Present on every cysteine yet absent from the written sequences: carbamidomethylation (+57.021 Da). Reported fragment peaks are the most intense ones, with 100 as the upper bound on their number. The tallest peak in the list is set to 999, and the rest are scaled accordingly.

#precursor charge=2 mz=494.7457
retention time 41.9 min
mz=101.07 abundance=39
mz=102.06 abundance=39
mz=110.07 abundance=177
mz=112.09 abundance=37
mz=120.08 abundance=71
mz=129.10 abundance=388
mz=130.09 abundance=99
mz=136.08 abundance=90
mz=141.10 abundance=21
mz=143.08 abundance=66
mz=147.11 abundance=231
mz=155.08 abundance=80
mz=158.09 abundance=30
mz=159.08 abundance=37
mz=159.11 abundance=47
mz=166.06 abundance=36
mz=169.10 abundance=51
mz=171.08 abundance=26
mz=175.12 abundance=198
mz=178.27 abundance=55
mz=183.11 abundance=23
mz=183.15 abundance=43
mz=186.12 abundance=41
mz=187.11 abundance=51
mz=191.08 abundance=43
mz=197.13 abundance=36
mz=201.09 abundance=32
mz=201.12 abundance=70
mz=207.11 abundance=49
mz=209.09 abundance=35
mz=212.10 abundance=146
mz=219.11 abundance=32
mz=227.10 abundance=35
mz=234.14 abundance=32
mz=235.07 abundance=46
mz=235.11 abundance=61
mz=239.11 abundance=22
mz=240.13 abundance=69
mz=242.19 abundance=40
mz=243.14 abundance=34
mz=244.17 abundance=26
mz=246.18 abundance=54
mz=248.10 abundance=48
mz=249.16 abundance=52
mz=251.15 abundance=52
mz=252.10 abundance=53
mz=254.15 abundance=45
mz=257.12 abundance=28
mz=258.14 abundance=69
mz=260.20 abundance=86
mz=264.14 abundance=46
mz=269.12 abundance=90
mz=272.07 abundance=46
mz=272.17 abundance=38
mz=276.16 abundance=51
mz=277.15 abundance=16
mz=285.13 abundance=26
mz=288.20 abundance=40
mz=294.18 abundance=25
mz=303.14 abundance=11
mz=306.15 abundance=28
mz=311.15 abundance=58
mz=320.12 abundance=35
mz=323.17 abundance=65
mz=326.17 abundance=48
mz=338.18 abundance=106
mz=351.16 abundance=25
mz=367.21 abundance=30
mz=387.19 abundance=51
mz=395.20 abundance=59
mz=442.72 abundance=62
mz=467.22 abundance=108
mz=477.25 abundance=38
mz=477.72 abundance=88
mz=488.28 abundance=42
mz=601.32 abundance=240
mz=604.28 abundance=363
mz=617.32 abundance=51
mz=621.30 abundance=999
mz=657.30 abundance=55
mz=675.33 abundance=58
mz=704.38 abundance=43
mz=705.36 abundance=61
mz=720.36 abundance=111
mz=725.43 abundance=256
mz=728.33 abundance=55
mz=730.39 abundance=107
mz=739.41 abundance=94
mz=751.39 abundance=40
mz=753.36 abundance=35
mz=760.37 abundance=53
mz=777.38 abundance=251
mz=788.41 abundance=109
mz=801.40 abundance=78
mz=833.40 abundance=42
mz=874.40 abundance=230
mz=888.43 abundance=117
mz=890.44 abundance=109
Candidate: NPGVPEGYR
Reliability: confident
Mods: none
Formula: C43H65N13O14
Precursor error: -0.6 ppm
Backbone bonds with an ion: 6 of 8
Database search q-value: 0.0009
Measured neutral mass: 987.477 Da
Order not shown by the fragments: N1-P2, P5-E6
Fragment annotation: 621.30 y5, 175.12 y1, 212.10 b2, 720.36 y6, 338.18 y2, 136.08 imm Y, 269.12 b3, 395.20 y3, 311.15 y5 2+, 252.10 b3-NH3, 326.17 VPE internal, 254.15 PGV internal, 102.06 imm E, 112.09 imm R-NH3, 158.09 y1-NH3, 351.16 b4-NH3

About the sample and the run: Proteolysis was carried out with trypsin. The peptides were measured on Orbitrap Fusion Lumos.